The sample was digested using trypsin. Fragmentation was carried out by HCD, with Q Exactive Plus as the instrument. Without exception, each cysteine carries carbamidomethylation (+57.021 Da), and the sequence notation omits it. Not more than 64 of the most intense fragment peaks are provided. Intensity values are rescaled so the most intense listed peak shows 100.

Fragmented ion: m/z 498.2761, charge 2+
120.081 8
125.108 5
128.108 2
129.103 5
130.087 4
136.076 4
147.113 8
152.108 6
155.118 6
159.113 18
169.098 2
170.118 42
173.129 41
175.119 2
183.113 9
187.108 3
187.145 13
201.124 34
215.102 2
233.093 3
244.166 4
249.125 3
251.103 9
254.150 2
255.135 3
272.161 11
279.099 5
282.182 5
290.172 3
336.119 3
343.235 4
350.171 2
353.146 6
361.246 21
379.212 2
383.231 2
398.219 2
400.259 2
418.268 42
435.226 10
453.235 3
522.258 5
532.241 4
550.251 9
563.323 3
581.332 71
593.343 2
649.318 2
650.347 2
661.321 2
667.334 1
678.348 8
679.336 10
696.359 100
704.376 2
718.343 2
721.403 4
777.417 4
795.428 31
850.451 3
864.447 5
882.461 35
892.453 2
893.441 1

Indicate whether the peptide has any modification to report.
Yep: hydroxyisobutyrylation on K7.

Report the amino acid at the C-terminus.
Lysine, K.

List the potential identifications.
LSVDYGK(+86.04)K, highly likely

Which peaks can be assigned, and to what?
mz,ion
696.359,y5
581.332,y4
418.268,y3
173.129,a2
882.461,y7
201.124,b2
795.428,y6
361.246,y2
159.113,internal SV-28
272.161,internal GK(+86.04)
435.226,internal YGK(+86.04)
679.336,y5-17
183.113,b2-18
550.251,internal DYGK(+86.04)
251.103,internal DY-28
147.113,y1
678.348,y5-18
864.447,y7-18
129.103,y1-18
279.099,internal DY
282.182,b3-18
777.417,y6-18
136.076,Imm-Y
343.235,y2-18
130.087,y1-17
244.166,internal GK(+86.04)-28
187.108,internal SV
563.323,y4-18
336.119,internal DYG
400.259,y3-18
215.102,internal VD
169.098,internal SV-18
398.219,y6(2+)

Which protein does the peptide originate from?
Tubulin alpha-1A chain (Tuba1a, P68369), residues 157 to 164 (not unique: other genes encoding it, 5).

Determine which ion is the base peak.
The ion y5 accounts for m/z 696.359: the last 5 residues (DYGKK), charge 1+.

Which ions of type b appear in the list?
b2.